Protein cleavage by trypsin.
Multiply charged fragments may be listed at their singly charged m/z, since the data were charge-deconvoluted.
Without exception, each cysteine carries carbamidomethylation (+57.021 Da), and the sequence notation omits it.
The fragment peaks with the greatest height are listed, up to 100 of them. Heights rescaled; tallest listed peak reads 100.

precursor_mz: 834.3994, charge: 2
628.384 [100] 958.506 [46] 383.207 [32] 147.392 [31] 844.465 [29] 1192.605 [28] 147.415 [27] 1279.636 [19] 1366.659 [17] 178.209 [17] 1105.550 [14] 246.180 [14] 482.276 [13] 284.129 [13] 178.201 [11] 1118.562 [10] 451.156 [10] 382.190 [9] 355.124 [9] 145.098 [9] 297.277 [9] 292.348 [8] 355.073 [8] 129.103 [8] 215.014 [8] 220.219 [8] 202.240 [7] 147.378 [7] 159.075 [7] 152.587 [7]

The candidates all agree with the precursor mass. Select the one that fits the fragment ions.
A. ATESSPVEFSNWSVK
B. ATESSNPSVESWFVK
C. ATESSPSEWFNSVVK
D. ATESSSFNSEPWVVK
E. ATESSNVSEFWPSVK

D = ATESSSFNSEPWVVK.

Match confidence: confident
Matched peaks: y1-H2O at 129.103; a2 at 145.098; y2 at 246.180; b3-H2O at 284.129; PWV internal at 383.207; PWVV internal at 482.276; y5 at 628.384; y7 at 844.465; y8 at 958.506; y9 at 1105.550; y10 at 1192.605; y11 at 1279.636; y12 at 1366.659